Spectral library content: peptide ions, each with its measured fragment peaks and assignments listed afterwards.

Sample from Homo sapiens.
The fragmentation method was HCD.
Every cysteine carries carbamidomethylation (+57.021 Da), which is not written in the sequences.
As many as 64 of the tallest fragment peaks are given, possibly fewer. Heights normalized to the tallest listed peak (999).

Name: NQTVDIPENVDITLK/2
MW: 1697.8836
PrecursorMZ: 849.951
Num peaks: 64
101.071 42 Q immonium
110.071 112
115.050 48
120.081 156
129.102 74 y1-H2O
130.086 41 y1-NH3
132.077 256
136.075 106
137.116 63
147.113 57 y1
155.127 45
173.128 37 internal-TV-CO
175.119 50
185.127 55
196.753 57
200.139 77
201.123 67 internal-TV
209.055 78
226.082 242 b2-NH3
227.102 41 internal-PE
228.134 61
229.118 42 internal-DI
243.108 496 b2
260.196 38 y2
298.138 39 internal-TVD-H2O
309.119 87
310.102 56
316.149 75 internal-TVD
326.145 363 b3-H2O
327.129 66 b3-NH3
341.144 103 internal-PEN
344.156 150 b3
357.176 42
361.243 92 y3
425.213 140 b4-H2O
440.213 105 internal-PENV
474.327 110 y4
523.213 86
524.196 65
537.229 46
540.239 46 b5-H2O
541.223 52 b5-NH3
555.239 260 internal-PENVD
558.251 117 b5
589.354 135 y5
640.332 36
651.295 40
668.323 139 internal-PENVDI
688.424 39 y6
751.359 70 b7-NH3
769.370 71
802.467 70 y7
864.447 39
891.574 77
983.964 54
1011.543 36
1028.560 999 y9
1040.507 37
1141.643 156 y10
1161.576 43
1235.528 50
1256.670 259 y11
1355.738 106 y12
1456.785 119 y13
Match confidence: 0.99

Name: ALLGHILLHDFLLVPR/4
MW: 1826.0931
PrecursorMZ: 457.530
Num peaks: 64
110.072 380 H immonium
120.081 80 F immonium
157.133 999 a2
175.119 258 y1
178.061 46
185.128 262 b2
195.088 159 internal-GH
199.180 135 internal-LL-CO
223.155 69 internal-HI-CO
227.175 77 internal-LL
235.107 56 internal-DF-CO
251.150 112 internal-HI
253.093 145 internal-HD
254.161 44 y2-H2O
255.145 197 y2-NH3
263.102 47 internal-DF
272.171 762 y2
290.161 55
307.692 62
308.171 328 internal-LGH
364.234 54 internal-HIL
365.205 274
366.176 43 internal-LHD
371.240 443 y3
378.747 53
392.745 112
393.256 82
393.715 156
421.255 133 internal-LLGH
424.742 62
438.740 110
450.258 452
453.253 60
467.250 85
477.318 75 internal-HILL
479.262 50 internal-LLHD
484.324 915 y4
491.629 252 y12 3+
495.282 44
498.785 206 y8 2+
506.800 68
509.795 204
510.636 151 y13 3+
523.793 235
534.340 153
542.320 313 b10 2+
548.331 260 y14 3+
555.327 67 y9 2+
566.337 71
580.334 132
586.361 53
592.345 48
597.408 476 y5
601.856 121
611.869 76 y10 2+
615.853 203 b11 2+
636.876 43
647.424 106
668.411 129 y11 2+
672.395 116 b12 2+
744.476 323 y6
765.451 50 y13 2+
859.503 260 y7
996.562 51 y8
Match confidence: 0.99

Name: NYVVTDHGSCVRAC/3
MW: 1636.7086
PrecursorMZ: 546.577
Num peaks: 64
141.102 163
146.060 151
147.113 131
155.081 145
169.097 235
171.149 141 internal-VV-CO
173.128 133 internal-VT-CO
175.119 141
183.149 150
191.082 86
199.144 95 internal-VV
201.123 78 internal-VT
209.105 89
211.144 98
212.103 244
216.134 84
233.092 259
235.144 99
249.098 78
250.119 925 a2
253.094 83 internal-DH
265.120 68
278.113 203 b2
281.124 148
282.182 123
309.119 92
315.133 111
331.198 99
345.225 140
354.140 90 internal-TDH
377.181 122 b3
425.216 78
444.189 68
458.243 213 b4-H2O
473.703 485 y8 2+
474.269 219
480.236 88
484.668 84
488.746 255
506.768 72
531.215 138 y9 2+
572.736 122 y10-H2O 2+
581.740 353 y10 2+
592.257 252
602.326 372
622.273 88 y11-H2O 2+
631.274 556 y11 2+
665.283 126 y5
672.299 68 y12-NH3 2+
680.809 294 y12 2+
705.341 450
752.317 246 y6
765.390 394
804.429 85
809.339 999 y7
818.427 232
822.355 105
862.406 75
879.432 299
890.397 78
909.393 115
946.397 299 y8
1061.427 122 y9
1162.467 158 y10
Match confidence: 0.99